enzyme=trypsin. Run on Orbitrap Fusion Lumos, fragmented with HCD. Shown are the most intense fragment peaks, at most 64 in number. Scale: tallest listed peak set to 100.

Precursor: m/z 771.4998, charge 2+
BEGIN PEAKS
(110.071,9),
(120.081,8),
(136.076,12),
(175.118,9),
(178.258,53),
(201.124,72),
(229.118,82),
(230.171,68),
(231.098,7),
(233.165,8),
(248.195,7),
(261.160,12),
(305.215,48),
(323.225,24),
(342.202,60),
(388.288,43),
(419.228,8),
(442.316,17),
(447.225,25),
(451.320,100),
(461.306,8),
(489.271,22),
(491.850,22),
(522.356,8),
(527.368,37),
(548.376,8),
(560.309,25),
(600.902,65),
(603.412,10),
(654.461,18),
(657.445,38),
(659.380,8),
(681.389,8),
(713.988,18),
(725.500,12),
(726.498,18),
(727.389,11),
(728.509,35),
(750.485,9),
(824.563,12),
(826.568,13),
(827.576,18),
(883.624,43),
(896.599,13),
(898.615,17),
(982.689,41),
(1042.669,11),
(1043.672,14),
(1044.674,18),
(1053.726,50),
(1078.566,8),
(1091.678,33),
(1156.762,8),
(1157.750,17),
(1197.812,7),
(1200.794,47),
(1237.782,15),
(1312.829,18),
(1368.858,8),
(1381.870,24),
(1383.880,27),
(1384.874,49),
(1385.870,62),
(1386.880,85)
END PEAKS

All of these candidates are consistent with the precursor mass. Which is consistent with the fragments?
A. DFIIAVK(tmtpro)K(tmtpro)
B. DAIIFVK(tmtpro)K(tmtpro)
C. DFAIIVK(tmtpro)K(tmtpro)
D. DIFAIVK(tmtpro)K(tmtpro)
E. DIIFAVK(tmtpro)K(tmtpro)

Option E: DIIFAVK(tmtpro)K(tmtpro). b and y ions matched: 10 for A, 7 for B, 8 for C, 10 for D and 15 for E.

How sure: 99%
Assigned peaks: {"120.081": "F immonium", "201.124": "a2", "229.118": "b2", "233.165": "internal IF-CO", "261.160": "internal IF", "305.215": "cleaved tag", "342.202": "b3", "451.320": "y1", "489.271": "b4", "527.368": "y4++", "560.309": "b5", "600.902": "y5++", "603.412": "internal AVK(tmtpro)", "657.445": "y6++", "659.380": "b6", "713.988": "y7++", "750.485": "internal FAVK(tmtpro)", "883.624": "y2", "982.689": "y3", "1053.726": "y4", "1091.678": "b7", "1200.794": "y5"}